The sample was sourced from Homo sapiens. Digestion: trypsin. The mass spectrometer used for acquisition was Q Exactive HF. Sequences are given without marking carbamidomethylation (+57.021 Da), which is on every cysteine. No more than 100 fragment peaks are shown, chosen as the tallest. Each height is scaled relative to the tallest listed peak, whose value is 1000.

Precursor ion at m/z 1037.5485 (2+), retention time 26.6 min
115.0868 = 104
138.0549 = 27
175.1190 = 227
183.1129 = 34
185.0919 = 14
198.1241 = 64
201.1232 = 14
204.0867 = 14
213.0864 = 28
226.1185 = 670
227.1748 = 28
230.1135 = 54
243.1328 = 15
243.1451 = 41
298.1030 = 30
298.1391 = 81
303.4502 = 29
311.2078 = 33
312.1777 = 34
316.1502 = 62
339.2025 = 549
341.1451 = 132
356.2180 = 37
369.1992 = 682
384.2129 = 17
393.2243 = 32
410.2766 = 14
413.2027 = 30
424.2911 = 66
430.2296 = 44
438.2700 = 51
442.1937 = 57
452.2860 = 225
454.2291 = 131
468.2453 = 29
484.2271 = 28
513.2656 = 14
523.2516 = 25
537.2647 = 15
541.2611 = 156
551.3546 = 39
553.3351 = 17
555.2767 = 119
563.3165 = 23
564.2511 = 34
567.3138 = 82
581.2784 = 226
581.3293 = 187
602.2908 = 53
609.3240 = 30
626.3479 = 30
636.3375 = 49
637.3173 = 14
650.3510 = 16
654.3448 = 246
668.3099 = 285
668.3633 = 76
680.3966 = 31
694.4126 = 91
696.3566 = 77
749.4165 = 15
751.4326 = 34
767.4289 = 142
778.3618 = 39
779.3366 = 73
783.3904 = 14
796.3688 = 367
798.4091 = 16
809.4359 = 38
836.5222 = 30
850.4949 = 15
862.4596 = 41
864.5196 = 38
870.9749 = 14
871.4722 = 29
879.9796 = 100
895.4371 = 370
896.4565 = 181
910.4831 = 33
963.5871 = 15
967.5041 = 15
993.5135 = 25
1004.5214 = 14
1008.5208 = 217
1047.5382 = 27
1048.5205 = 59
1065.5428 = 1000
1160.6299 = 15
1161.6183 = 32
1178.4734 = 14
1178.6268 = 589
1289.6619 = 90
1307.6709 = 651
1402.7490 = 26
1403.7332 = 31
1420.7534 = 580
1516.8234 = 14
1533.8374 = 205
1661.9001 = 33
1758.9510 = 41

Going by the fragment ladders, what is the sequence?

A neutral mass of 2073.082 Da follows from the precursor at m/z 1037.5485 with charge 2+.

y series | from C-terminus | start H2O + H+ (19.018):
y1 175.1190: +156.1012 = R
y2 312.1777: +137.0587 = H
y3 369.1992: +57.0215 = G
y4 484.2271: +115.0279 = D
y5 581.2784: +97.0513 = P
y6 668.3099: +87.0315 = S
y7 796.3688: +128.0589 = Q
y8 895.4371: +99.0683 = V
y9 1008.5208: +113.0837 = L/I
y10 1065.5428: +57.0220 = G
y11 1178.6268: +113.0840 = L/I
y12 1307.6709: +129.0441 = E
y13 1420.7534: +113.0825 = L/I
y14 1533.8374: +113.0840 = L/I
y15 1661.9001: +128.0627 = Q
y16 1758.9510: +97.0509 = P
From the final y ion to the whole peptide (MH+): 315.14 = maybe E + W; order not shown

b ladder, starting at 1.007 for a proton, read from the N-terminus:
b2 201.1232: +200.1159 = maybe L/I + S, or T + V; order not shown
b3 316.1502: +115.0270 = D
b4 413.2027: +97.0525 = P
b5 541.2611: +128.0584 = Q
b6 654.3448: +113.0837 = L/I
b7 767.4289: +113.0841 = L/I

From these steps alone: (200.1159 Da)DPQLLELGLVQSPDGHR. I and L are not distinguished.

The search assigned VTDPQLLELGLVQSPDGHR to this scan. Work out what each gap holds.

Gap 200.1159 -> VT (200.116)
The whole peptide comes to 2073.085 Da, against 2073.082 measured.

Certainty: very high, 99%
Peak identities: 175.1190 -> y1; 312.1777 -> y2; 369.1992 -> y3; 484.2271 -> y4; 581.2784 -> y5; 668.3099 -> y6; 796.3688 -> y7; 895.4371 -> y8; 1008.5208 -> y9; 1065.5428 -> y10; 1178.6268 -> y11; 1307.6709 -> y12; 1420.7534 -> y13; 1533.8374 -> y14; 1661.9001 -> y15; 1758.9510 -> y16; 879.9796 -> y16++; 201.1232 -> b2; 316.1502 -> b3; 413.2027 -> b4; 541.2611 -> b5; 654.3448 -> b6; 767.4289 -> b7; 564.2511 -> y5-NH3; 778.3618 -> y7-H2O; 779.3366 -> y7-NH3; 1047.5382 -> y10-H2O; 1048.5205 -> y10-NH3; 1289.6619 -> y12-H2O; 1402.7490 -> y13-H2O; 1403.7332 -> y13-NH3; 1516.8234 -> y14-NH3; 870.9749 -> y16-H2O++; 871.4722 -> y16-NH3++; 183.1129 -> b2-H2O; 298.1391 -> b3-H2O; 523.2516 -> b5-H2O; 636.3375 -> b6-H2O; 637.3173 -> b6-NH3; 749.4165 -> b7-H2O; 513.2656 -> a5; 626.3479 -> a6; 185.0919 -> internal SP; 198.1241 -> internal PQ-CO; 213.0864 -> internal DP; 226.1185 -> internal PQ; 227.1748 -> internal LL; 243.1328 -> internal LE; 339.2025 -> internal PQL; 341.1451 -> internal DPQ; 356.2180 -> internal LLE; 442.1937 -> internal TDPQ; 452.2860 -> internal PQLL; 454.2291 -> internal DPQL; 581.3293 -> internal PQLLE; 694.4126 -> internal PQLLEL